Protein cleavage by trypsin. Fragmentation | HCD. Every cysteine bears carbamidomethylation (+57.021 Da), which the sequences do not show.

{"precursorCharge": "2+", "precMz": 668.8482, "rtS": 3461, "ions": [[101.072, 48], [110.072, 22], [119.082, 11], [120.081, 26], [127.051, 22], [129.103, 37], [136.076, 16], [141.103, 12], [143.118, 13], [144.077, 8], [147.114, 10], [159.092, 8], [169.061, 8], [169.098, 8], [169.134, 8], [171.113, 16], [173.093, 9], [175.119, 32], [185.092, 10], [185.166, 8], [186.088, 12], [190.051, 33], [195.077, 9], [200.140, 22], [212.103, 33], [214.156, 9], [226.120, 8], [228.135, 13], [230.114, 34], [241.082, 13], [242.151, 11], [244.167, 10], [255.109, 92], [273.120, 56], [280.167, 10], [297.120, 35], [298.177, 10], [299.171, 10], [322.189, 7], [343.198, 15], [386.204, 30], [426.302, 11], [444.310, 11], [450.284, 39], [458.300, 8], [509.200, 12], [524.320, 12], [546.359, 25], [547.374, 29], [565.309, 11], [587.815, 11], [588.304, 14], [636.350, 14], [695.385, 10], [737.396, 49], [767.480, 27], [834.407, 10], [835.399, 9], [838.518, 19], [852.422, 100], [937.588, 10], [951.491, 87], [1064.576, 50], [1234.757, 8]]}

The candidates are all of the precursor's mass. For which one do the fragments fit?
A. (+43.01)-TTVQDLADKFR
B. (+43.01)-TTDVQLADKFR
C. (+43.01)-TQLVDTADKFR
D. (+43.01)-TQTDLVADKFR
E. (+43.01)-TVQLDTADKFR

C.

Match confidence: firm, 99%
Matched peaks: y1 = 175.119, y2 = 322.189, y3 = 450.284, y4 = 565.309, y5 = 636.350, y6 = 737.396, y7 = 852.422, y8 = 951.491, y9 = 1064.576, b2 = 273.120, b3 = 386.204, y7-H2O = 834.407, y7-NH3 = 835.399, y10-H2O++ = 587.815, y10-NH3++ = 588.304, b2-H2O = 255.109, internal TA = 173.093, internal QL-CO = 214.156, internal QL = 242.151, immonium Q = 101.072, immonium F = 120.081